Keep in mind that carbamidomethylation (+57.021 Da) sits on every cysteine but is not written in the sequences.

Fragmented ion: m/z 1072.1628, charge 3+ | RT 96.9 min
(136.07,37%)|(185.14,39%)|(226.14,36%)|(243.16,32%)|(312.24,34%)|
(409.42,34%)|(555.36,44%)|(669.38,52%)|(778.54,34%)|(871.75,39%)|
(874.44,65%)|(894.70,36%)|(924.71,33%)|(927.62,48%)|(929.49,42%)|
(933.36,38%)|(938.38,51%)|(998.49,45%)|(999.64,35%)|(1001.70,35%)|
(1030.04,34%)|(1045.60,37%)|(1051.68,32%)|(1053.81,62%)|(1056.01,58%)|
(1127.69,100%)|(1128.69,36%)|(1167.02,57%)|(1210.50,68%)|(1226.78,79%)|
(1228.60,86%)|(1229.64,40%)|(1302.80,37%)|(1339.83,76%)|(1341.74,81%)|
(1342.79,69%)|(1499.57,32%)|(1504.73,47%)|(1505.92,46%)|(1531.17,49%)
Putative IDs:
#1 ALTESDHDEDDLYNQQLVEAEEFLYVK with an M+1 precursor	0.40
#2 ALTESDHDEDDLYN(+0.98)QQLVEAEEFLYVK	0.30
#3 ALTESDHDEDDLYNQ(+0.98)QLVEAEEFLYVK	0.10
From protein: NLI interacting factor family phosphatase (TGME49_202550, S8F348) | Organism: Toxoplasma gondii | Neutral mass: 3213.467 Da (M+1 peak)
Peak identities, taking the likeliest candidate: 409.42: y3, 669.38: y5, 927.62: y7, 1127.69: y9, 1226.78: y10, 1339.83: y11, 185.14: b2, 998.49: b9, 1228.60: b11, 1341.74: b12, 1504.73: b13, 938.38: b16++, 136.07: Y immonium, 999.64: b9 isotope, 1128.69: y9 isotope, 1229.64: b11 isotope, 1342.79: b12 isotope, 1505.92: b13 isotope

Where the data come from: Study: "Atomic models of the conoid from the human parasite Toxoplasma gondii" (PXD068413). The origin of the sample is Toxoplasma gondii. Protease for the digest: trypsin. The instrument was Orbitrap Eclipse. Low-resolution MS/MS; allow 0.5 m/z on fragment masses.